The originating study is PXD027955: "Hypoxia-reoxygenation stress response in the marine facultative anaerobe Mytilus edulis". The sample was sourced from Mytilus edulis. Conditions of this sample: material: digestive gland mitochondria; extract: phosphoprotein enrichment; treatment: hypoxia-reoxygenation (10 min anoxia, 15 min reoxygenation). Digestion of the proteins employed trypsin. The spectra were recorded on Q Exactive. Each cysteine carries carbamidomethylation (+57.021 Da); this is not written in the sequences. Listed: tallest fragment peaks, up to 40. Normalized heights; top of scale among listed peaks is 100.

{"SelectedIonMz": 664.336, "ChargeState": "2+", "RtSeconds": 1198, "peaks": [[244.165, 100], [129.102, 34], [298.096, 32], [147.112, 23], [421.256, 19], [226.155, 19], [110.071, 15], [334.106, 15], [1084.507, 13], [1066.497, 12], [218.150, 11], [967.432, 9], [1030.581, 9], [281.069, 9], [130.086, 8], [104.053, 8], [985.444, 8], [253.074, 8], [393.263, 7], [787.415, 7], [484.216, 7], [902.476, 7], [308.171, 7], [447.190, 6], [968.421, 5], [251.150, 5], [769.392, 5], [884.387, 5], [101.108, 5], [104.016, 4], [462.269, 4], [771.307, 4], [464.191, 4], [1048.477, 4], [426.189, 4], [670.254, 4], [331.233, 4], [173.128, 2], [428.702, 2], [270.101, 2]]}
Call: CHKEDTITVPK 99%
Modifications: only the fixed ones | Formula: C56H94N16O19S | Share of listed intensity explained: 71% | Residues whose order the peaks leave open: C1-H2, E4-D5
Interpreted peaks: 101.108 is K immonium, 110.071 is H immonium, 129.102 is y1-H2O+, 130.086 is y1-NH3+, 147.112 is y1+, 226.155 is y2-H2O+, 244.165 is y2+, 270.101 is a2+, 298.096 is b2+, 426.189 is b3+, 484.216 is b8-H2O++, 670.254 is b5+, 771.307 is b6+, 884.387 is b7+, 902.476 is y8+, 967.432 is b8-H2O+, 968.421 is b8-NH3+, 985.444 is b8+, 1030.581 is y9+, 1066.497 is b9-H2O+, 1084.507 is b9+